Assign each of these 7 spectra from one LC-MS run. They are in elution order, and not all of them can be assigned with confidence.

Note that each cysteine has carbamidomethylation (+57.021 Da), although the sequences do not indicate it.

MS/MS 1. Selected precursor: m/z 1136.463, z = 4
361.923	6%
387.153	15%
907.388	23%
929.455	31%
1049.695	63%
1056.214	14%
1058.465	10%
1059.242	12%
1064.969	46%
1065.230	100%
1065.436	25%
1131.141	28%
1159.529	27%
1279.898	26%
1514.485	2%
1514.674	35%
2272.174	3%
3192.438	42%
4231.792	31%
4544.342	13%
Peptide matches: not identified
Neutral mass: 4541.823 Da

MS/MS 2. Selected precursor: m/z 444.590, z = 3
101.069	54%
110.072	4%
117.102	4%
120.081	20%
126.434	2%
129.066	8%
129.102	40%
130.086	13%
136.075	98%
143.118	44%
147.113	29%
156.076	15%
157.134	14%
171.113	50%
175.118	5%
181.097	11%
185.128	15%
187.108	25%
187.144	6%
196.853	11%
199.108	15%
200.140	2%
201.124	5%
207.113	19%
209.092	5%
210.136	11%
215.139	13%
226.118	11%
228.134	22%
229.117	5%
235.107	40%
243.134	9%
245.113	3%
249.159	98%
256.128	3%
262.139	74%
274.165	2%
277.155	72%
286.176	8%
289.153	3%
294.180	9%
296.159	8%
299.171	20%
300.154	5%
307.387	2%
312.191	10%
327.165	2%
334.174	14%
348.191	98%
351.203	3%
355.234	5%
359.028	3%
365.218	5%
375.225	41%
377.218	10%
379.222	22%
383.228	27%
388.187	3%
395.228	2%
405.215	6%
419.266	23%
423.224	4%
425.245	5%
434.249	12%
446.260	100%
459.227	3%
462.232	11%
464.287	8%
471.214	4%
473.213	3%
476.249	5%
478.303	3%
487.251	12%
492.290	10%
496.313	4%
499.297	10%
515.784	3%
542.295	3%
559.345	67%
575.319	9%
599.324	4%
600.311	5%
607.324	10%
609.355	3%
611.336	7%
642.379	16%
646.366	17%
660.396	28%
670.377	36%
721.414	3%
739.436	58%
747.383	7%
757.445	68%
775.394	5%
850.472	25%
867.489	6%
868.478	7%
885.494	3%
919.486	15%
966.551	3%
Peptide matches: not identified
Neutral mass: 1330.748 Da

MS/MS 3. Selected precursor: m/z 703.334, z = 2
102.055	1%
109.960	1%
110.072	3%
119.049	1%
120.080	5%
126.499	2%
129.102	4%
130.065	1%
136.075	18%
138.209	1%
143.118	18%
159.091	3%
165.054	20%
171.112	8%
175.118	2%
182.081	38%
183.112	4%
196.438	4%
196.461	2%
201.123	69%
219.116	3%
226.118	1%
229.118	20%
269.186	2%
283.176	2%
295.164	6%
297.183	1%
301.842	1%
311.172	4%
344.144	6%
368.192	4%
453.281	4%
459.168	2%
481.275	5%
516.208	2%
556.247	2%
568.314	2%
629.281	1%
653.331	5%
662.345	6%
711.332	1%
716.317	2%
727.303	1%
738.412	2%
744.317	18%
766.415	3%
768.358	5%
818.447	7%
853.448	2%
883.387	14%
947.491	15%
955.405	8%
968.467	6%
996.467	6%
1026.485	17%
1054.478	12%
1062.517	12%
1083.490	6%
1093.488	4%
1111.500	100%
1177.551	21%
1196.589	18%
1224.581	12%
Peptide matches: unknown
Neutral mass: 1404.653 Da

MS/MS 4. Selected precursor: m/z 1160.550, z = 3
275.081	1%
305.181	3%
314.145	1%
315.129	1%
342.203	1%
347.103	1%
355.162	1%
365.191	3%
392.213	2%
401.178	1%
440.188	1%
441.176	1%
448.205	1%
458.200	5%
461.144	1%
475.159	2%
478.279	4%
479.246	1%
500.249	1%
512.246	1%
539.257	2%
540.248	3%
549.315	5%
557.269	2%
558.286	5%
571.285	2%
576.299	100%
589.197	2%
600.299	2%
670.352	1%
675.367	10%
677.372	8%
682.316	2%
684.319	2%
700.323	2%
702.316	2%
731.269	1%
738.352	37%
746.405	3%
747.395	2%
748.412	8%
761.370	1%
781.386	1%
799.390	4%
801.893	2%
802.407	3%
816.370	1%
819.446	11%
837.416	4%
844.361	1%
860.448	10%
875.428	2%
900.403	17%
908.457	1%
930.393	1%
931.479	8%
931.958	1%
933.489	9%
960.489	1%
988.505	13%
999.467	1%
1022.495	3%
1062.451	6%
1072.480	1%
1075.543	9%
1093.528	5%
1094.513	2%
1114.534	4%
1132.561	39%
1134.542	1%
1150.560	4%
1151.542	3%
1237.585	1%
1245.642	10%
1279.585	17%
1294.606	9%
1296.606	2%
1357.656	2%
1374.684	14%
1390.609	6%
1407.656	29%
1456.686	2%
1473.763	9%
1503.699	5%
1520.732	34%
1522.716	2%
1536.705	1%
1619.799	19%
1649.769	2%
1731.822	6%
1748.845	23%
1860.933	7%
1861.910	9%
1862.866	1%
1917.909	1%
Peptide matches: none found
Neutral mass: 3478.628 Da

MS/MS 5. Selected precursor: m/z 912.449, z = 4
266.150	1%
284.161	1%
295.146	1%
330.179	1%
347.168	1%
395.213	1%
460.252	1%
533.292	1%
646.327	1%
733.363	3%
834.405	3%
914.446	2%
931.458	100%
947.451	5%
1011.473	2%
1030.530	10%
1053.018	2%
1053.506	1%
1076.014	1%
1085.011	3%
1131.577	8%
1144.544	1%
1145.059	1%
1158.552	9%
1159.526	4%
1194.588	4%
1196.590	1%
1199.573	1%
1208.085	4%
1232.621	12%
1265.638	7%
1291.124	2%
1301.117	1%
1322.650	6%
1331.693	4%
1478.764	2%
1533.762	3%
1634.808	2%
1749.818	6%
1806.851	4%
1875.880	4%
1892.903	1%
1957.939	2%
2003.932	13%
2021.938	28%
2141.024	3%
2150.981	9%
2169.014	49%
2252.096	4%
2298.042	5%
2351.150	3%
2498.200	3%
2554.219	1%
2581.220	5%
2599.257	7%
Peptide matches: no confident match
Neutral mass: 3645.767 Da
Some peaks fit a peptide that may have been co-isolated: HTRPGLLSM(ox)ANAGPNTNGSQFFVTTVPTSWLDGR/4 at m/z 912.20, with y3 at 347.168, b3 at 395.213, y4 at 460.252, y5 at 646.327, y6 at 733.363, y7 at 834.405, y8 at 931.458, y9 at 1030.530, y10 at 1131.577, y11 at 1232.621, b12 at 1265.638, y12 at 1331.693, y13 at 1478.764, b15 at 1533.762, b16 at 1634.808, b19 at 1892.903

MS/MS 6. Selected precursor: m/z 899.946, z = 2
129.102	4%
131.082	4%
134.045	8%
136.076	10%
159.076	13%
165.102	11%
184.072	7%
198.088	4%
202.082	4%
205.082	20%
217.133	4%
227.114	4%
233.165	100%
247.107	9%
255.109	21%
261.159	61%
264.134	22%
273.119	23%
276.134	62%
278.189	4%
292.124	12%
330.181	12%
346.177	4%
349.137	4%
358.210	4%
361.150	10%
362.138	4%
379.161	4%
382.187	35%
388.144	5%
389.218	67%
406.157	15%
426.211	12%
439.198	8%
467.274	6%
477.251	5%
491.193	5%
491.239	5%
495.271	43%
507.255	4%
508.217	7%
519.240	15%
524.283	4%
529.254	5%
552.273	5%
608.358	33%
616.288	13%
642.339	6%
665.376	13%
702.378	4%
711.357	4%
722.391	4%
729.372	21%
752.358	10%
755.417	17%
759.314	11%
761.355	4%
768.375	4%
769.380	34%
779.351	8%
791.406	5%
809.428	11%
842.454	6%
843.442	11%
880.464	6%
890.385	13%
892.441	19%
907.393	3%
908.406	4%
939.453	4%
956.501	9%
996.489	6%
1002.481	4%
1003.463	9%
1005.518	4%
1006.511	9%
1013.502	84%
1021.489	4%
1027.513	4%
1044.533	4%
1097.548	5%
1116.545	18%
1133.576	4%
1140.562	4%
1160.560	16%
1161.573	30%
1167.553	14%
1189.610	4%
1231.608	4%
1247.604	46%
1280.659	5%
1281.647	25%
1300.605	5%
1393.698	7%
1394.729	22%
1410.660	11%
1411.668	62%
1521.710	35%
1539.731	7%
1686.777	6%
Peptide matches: none found
Neutral mass: 1797.877 Da

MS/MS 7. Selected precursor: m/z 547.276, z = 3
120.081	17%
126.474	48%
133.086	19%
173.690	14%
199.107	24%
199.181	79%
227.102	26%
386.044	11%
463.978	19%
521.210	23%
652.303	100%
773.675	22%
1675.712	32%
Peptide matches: no peptide assigned
Neutral mass: 1638.806 Da

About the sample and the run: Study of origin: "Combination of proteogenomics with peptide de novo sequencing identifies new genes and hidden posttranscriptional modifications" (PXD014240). The sample under study is from Sordaria macrospora. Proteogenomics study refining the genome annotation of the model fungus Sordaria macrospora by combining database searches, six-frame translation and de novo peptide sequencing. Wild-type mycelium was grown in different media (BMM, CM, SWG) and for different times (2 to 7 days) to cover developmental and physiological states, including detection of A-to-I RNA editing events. Recorded for this sample: strain: R19027 (wild type); genotype: wild type; genome: PRJNA391581; material: mycelium; time: 7 days; medium: BMM liquid medium; method: trypsin digestion, pH 8. The proteins had been digested by trypsin.